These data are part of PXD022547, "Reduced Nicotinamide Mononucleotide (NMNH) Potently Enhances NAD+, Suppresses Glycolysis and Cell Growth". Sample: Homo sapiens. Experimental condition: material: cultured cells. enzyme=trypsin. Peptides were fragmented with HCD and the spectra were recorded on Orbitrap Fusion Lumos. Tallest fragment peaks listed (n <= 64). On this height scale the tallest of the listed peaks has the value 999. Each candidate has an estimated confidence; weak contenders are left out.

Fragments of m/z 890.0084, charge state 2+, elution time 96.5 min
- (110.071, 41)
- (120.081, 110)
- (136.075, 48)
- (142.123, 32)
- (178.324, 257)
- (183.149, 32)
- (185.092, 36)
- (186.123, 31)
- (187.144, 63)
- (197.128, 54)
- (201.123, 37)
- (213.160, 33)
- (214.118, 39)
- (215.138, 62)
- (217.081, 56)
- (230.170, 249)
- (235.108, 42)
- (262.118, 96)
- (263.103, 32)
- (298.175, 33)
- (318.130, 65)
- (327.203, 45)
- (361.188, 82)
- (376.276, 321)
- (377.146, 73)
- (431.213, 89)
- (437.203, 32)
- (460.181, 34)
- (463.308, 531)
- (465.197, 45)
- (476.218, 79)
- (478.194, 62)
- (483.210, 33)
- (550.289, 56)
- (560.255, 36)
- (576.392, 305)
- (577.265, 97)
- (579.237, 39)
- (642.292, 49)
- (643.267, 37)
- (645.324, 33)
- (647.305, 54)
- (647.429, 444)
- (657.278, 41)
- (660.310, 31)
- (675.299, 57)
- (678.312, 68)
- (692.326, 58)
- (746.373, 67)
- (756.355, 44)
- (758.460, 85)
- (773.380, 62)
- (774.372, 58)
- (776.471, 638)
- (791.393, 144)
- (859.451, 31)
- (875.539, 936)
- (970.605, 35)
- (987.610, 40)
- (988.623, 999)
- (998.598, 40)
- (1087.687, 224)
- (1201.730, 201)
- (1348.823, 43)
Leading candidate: LTTDFNVIVEALSK(+229.16) (prob. 0.99)
Calculated monoisotopic mass: 1778.0029 Da
Error: -0.3 ppm
Intensity explained: 83%
Cleavages seen: 11 of 13
From protein: Lupus La protein (SSB, P05455)
Protein positions: 61-74
Explained peaks: {"imm(F)": 120.081, "int NV-CO": 186.123, "a2": 187.144, "b2-H2O": 197.128, "int LS": 201.123, "int VI": 213.160, "int NV": 214.118, "b2": 215.138, "int TD": 217.081, "cleaved tag": 230.170, "int DF-CO": 235.108, "int FN": 262.118, "int DF": 263.103, "b3-H2O": 298.175, "int TTD": 318.130, "int NVI": 327.203, "int FNV": 361.188, "y1": 376.276, "int DFN": 377.146, "b4": 431.213, "y2": 463.308, "int TTDF": 465.197, "int DFNV": 476.218, "int TDFN": 478.194, "y3": 576.392, "y4": 647.429, "b6-NH3": 675.299, "b6": 692.326, "y5-H2O": 758.460, "b7-H2O": 773.380, "b7-NH3": 774.372, "y5": 776.471, "b7": 791.393, "y6": 875.539, "y7-H2O": 970.605, "y7": 988.623, "y8": 1087.687, "y9": 1201.730}